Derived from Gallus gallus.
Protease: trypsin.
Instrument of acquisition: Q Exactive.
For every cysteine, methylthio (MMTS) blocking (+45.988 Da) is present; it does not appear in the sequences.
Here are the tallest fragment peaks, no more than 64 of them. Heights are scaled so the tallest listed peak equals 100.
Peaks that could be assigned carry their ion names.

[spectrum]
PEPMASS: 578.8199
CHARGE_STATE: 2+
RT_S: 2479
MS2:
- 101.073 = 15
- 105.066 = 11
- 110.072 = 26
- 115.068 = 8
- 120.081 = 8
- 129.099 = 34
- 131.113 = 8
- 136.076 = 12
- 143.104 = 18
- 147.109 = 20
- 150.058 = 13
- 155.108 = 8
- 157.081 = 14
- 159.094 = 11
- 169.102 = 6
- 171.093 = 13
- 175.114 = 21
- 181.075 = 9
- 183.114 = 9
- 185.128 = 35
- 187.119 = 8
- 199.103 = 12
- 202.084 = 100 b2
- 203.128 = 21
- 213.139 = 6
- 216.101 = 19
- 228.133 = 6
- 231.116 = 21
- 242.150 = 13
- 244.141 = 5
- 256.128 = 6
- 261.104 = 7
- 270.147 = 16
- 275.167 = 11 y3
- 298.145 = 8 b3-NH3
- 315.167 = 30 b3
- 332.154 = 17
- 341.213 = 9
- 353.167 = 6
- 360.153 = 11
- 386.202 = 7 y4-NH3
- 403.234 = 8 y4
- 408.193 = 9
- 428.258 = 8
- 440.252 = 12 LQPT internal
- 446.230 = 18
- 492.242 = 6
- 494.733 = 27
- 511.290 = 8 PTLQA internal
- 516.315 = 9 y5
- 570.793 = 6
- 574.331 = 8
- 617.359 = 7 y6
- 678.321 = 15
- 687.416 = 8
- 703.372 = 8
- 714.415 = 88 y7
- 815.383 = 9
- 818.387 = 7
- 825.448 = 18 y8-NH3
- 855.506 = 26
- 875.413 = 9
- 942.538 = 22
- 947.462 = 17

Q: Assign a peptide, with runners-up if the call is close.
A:
1) SNLQPTLQAGK: confident, 99%

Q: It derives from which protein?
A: Cell cycle control protein 50A (TMEM30A, Q5F362), residues 291 to 301.